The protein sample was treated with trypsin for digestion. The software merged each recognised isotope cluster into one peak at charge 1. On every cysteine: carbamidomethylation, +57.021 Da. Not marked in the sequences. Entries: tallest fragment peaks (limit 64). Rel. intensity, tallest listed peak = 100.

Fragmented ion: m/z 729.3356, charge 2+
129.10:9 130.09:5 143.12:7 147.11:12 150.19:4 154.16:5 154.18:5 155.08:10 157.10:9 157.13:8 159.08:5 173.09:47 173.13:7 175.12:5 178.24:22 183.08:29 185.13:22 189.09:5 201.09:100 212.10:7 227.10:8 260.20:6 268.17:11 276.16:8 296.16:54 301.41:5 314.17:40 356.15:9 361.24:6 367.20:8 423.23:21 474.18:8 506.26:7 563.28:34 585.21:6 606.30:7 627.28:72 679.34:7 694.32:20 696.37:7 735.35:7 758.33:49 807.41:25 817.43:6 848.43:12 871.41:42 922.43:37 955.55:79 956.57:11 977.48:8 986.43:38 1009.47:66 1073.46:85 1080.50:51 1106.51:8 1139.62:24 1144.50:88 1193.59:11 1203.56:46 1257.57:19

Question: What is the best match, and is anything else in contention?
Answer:
#1 EALASDLMGM(ox)FEK (prob. 0.98)

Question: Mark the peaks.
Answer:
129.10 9 y1-18
130.09 5 y1-17
143.12 7 ?
147.11 12 y1
150.19 4 ?
154.16 5 ?
154.18 5 ?
155.08 10 ?
157.10 9 ?
157.13 8 AL-28 internal
159.08 5 AS internal
173.09 47 a2
173.13 7 ?
175.12 5 ?
178.24 22 ?
183.08 29 b2-18
185.13 22 AL internal
189.09 5 ?
201.09 100 b2
212.10 7 ?
227.10 8 ?
260.20 6 ?
268.17 11 ?
276.16 8 y2
296.16 54 b3-18
301.41 5 ?
314.17 40 b3
356.15 9 ?
361.24 6 ?
367.20 8 b4-18
423.23 21 y3
474.18 8 ?
506.26 7 ?
563.28 34 y5-64
585.21 6 ?
606.30 7 ?
627.28 72 y5
679.34 7 ?
694.32 20 y6-64
696.37 7 ?
735.35 7 ?
758.33 49 y6
807.41 25 y7-64
817.43 6 ?
848.43 12 ?
871.41 42 y7
922.43 37 y8-64
955.55 79 ?
956.57 11 ?
977.48 8 ?
986.43 38 y8
1009.47 66 y9-64
1073.46 85 y9
1080.50 51 y10-64
1106.51 8 ?
1139.62 24 ?
1144.50 88 y10
1193.59 11 y11-64
1203.56 46 ?
1257.57 19 y11

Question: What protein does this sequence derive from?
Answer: Rab GDP dissociation inhibitor (LOC118263272, A0A2H1WXM1, Spodoptera frugiperda), residues 124 to 136 (shared; other genes: 1).

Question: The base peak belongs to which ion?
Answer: The peak at m/z 201.09 belongs to b2, i.e. the first 2 residues (EA), charge 1+.

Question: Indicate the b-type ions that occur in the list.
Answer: b2 and b3.